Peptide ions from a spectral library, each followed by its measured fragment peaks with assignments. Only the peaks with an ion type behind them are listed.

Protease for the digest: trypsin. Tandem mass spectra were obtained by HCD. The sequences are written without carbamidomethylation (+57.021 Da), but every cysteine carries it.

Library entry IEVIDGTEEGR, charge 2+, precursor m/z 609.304
158.092 | 2.3 y1-NH3+
175.118 | 2.2 y1+
185.165 | 13.4 int. VI-CO
201.123 | 5.6 int. EV-CO
213.159 | 2.1 int. VI
215.139 | 48.4 a2+
229.118 | 6.3 int. EV
232.140 | 9.7 y2+
243.134 | 100.0 b2+
342.202 | 28.0 b3+
361.184 | 7.2 y3+
490.224 | 5.7 y4+
591.270 | 5.9 y5+
648.294 | 65.1 y6+
745.305 | 5.2 y7-H2O+
746.299 | 3.2 y7-NH3+
763.322 | 77.3 y7+
858.387 | 2.5 y8-H2O+
859.392 | 2.5 y8-H2O+ 13C
876.405 | 66.1 y8+
975.476 | 56.2 y9+
1086.505 | 6.0 y10-H2O+
1104.527 | 10.8 y10+
Chance of being right: 99%

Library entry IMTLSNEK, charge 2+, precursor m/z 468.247
147.113 | 20.0 y1+
173.128 | 16.7 int. LS-CO
187.144 | 12.1 int. TL-CO
197.128 | 4.3 int. TL-H2O
201.123 | 4.0 int. LS
202.082 | 7.5 int. SN
215.139 | 4.8 int. TL
217.137 | 84.7 a2+
233.096 | 2.8 int. MT
245.131 | 17.1 b2+
258.144 | 24.6 y2-H2O+
276.155 | 22.2 y2+
331.124 | 9.7 int. SNE
373.174 | 7.8 y3-NH3+
390.200 | 15.0 y3+
402.700 | 2.5 y7-H2O++
416.211 | 3.1 int. TLSN
460.207 | 7.6 y4-NH3+
477.230 | 58.1 y4+
590.317 | 21.1 y5+
691.361 | 100.0 y6+
822.400 | 31.2 y7+
Chance of being right: 99%

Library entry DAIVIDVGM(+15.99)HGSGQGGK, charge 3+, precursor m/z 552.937
147.112 | 26.2 y1+
159.076 | 67.5 a2+
187.071 | 78.4 b2+
187.107 | 23.4 y2-NH3+
204.133 | 16.6 y2+
261.155 | 15.6 y3+
272.161 | 21.7 a3+
300.155 | 84.3 b3+
328.187 | 52.5 int. VID
364.176 | 23.9 y8++
466.207 | 24.4 y10++
483.740 | 46.1 y11-CH4SO++
515.742 | 78.9 y11++
534.263 | 18.2 b10++
541.256 | 61.1 y12-CH4SO++
573.255 | 71.4 y12++
590.287 | 78.7 y7+
597.796 | 58.6 y13-CH4SO++
629.793 | 97.5 y13++
647.329 | 26.2 y14-CH4SO++
679.331 | 100.0 y14++
727.347 | 76.8 y8+
867.408 | 52.3 y10-CH4SO+
931.404 | 46.5 y10+
1145.498 | 44.0 y12+
Chance of being right: 99%

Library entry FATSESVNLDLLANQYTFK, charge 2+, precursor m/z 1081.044
147.113 | 7.1 y1+
171.077 | 9.3 int. TS-H2O
189.087 | 6.6 int. TS
191.118 | 21.0 a2+
199.071 | 6.4 int. SE-H2O
217.081 | 8.0 int. SE
219.112 | 47.5 b2+
228.135 | 5.6 int. NL
243.109 | 7.9 int. NQ
286.104 | 7.6 int. SES-H2O
294.182 | 19.9 y2+
300.120 | 6.1 int. TSE-H2O
301.152 | 7.7 int. SVN
302.151 | 19.8 b3-H2O+
304.114 | 6.1 int. SES
314.144 | 6.3 int. ANQ
318.128 | 6.1 int. TSE
320.162 | 17.5 b3+
343.162 | 8.5 int. NLD
389.178 | 17.1 b4-H2O+
395.229 | 37.4 y3+
405.161 | 5.2 int. TSES
518.224 | 16.8 b5-H2O+
558.293 | 43.8 y4+
605.260 | 18.2 b6-H2O+
623.273 | 5.3 b6+
669.328 | 14.6 y5-NH3+
686.353 | 29.9 y5+
704.326 | 15.3 b7-H2O+
800.393 | 70.0 y6+
836.385 | 7.1 b8+
854.411 | 5.9 y7-NH3+
871.430 | 97.7 y7+
949.460 | 5.3 b9+
984.517 | 69.4 y8+
1097.599 | 34.9 y9+
1177.584 | 7.0 b11+
1195.596 | 7.0 y10-NH3+
1212.624 | 89.4 y10+
1325.718 | 33.0 y11+
1422.727 | 13.4 y12-NH3+
1439.760 | 100.0 y12+
1538.817 | 21.7 y13+
1539.820 | 24.9 y13+ 13C
1625.851 | 54.1 y14+
1754.899 | 8.1 y15+
Chance of being right: 99%

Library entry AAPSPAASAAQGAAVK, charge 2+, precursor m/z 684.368
141.101 | 12.1 int. AP-CO
143.081 | 3.0 b2+
147.112 | 6.9 y1+
157.097 | 21.5 int. PS-CO
167.081 | 9.9 int. PS-H2O
169.097 | 20.5 int. AP
185.092 | 47.1 int. PS
230.112 | 1.5 int. AAS
238.117 | 3.4 int. APS-H2O
240.134 | 25.7 b3+
246.181 | 3.3 y2+
256.129 | 9.7 int. APS
264.135 | 3.1 int. PSP-H2O
282.145 | 4.1 int. PSP
299.170 | 3.2 a4+
309.156 | 8.2 b4-H2O+
317.218 | 3.8 y3+
327.164 | 14.5 b4+
353.181 | 11.0 int. APSP
398.202 | 7.7 int. PAASA
424.218 | 9.9 b5+
445.275 | 10.3 y5+
512.281 | 3.8 y12-H2O++
512.782 | 4.1 y12-H2O++ 13C
521.287 | 100.0 y12++
564.807 | 9.0 y13++
573.335 | 8.5 y6+
613.333 | 14.6 y14++
644.370 | 23.6 y7+
653.328 | 2.3 b8+
715.409 | 23.7 y8+
802.437 | 48.0 y9+
873.478 | 49.9 y10+
944.515 | 33.7 y11+
1041.566 | 74.5 y12+
1128.607 | 15.7 y13+
1225.653 | 8.0 y14+
Chance of being right: 99%

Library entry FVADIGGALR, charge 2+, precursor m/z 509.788
175.119 | 25.6 y1+
219.149 | 100.0 a2+
247.144 | 35.9 b2+
271.176 | 9.1 y2-NH3+
288.203 | 16.5 y2+
299.173 | 2.9 int. IGGA
416.262 | 4.4 y4+
433.207 | 4.0 b4+
456.256 | 3.2 y5-NH3+
473.284 | 46.6 y5+
586.368 | 62.5 y6+
701.395 | 31.7 y7+
871.498 | 12.2 y9+
Chance of being right: 99%